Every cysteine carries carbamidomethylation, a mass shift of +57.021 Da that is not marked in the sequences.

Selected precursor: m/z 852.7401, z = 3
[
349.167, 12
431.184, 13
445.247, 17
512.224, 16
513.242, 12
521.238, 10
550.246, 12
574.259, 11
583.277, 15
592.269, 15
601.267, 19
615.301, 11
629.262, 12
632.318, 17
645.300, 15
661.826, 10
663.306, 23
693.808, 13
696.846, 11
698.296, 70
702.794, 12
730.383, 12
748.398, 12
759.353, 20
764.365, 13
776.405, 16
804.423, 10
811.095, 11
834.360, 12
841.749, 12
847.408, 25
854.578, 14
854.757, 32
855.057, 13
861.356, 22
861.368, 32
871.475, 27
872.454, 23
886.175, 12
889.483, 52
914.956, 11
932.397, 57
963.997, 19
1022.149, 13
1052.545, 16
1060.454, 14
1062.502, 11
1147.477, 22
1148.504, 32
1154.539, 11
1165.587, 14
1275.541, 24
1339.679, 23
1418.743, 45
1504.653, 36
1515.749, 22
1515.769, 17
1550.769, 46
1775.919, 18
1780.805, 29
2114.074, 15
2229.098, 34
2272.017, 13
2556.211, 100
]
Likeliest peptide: TFNTQAIIYTQGASQAYDAYDSK
Estimated confidence: 99%
Not ruled out: -
Modified residues: none | Formula: C113H166N28O40 | Precursor mass error: +6.6 ppm | Explained intensity: 43% | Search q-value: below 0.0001 | Residues the ladder does not order: T1-F2, N3-Q5, T10-Q11, G12-A13, A19-Y20, D21-K23
Identified fragments:
ion	m/z
y3	349.167
y5	583.277
y6	698.296
y7	861.368
y7²⁺	431.184
y8	932.397
y9	1060.454
y10	1147.477
y10²⁺	574.259
y12	1275.541
y14	1504.653
y15²⁺	834.360
y16	1780.805
y21²⁺	1154.539
b5	592.269
b6	663.306
b7	776.405
b8	889.483
b9	1052.545
y12-H2O²⁺	629.262
b6-H2O	645.300
b7-NH3	759.353
b8-H2O	871.475
b8-NH3	872.454
a7	748.398

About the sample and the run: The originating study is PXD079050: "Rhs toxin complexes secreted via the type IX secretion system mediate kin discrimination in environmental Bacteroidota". Sample from Chryseobacterium nematophagum. Experimental condition: material: culture supernatant (secreted proteins); genotype: wild type; time: overnight culture; extract: TCA precipitation. Peptides were produced with trypsin as the protease. MS used: timsTOF HT.